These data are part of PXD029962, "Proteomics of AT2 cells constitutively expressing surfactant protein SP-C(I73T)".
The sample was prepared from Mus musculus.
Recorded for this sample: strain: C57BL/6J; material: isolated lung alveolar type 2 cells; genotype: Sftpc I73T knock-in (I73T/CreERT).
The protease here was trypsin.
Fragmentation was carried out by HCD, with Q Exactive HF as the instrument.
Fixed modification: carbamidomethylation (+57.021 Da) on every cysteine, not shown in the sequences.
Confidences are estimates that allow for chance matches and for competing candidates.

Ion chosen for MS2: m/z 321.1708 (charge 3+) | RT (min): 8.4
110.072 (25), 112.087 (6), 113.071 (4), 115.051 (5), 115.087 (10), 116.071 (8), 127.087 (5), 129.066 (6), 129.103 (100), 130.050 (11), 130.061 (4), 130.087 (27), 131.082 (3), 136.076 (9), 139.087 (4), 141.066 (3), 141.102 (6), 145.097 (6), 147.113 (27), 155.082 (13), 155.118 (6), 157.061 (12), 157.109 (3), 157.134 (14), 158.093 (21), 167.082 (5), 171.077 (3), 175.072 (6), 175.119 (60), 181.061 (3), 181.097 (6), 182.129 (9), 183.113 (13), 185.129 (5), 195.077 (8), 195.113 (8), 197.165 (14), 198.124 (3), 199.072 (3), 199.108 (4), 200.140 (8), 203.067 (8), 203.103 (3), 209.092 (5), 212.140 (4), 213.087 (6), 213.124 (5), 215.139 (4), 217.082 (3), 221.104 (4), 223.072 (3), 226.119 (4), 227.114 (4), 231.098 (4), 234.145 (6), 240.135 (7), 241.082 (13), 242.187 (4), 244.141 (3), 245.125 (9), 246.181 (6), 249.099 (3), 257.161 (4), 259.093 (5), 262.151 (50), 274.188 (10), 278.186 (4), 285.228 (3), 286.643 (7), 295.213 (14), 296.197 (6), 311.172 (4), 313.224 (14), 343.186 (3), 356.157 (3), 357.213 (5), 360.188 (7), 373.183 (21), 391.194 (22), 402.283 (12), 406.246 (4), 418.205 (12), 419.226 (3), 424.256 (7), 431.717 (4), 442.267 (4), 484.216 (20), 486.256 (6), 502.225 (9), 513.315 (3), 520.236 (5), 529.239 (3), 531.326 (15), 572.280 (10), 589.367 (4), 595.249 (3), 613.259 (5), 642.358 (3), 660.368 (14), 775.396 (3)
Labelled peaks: {"175.119": "y1", "262.151": "y2", "391.194": "y3", "158.093": "y1-NH3", "373.183": "y3-H2O", "313.224": "b3", "295.213": "b3-H2O", "183.113": "b2-NH3", "245.125": "y2-NH3", "182.129": "b2-H2O", "502.225": "y4-H2O", "200.140": "b2", "424.256": "b4-H2O", "112.087": "imm R-NH3", "296.197": "b3-NH3", "213.124": "b4-NH3^2+", "520.236": "y4", "442.267": "b4", "285.228": "a3", "157.109": "y1-H2O", "244.141": "y2-H2O"}
Call: KALEEESR
Confidence: confident
Runners-up: nothing close
Elemental formula: C39H68N12O16
Monoisotopic mass: 960.4876 Da
Intensity explained: 31%
Backbone bonds with an ion: 6 of 7
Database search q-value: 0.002
Measured neutral mass: 960.491 Da
Residues the ladder does not order: K1-A2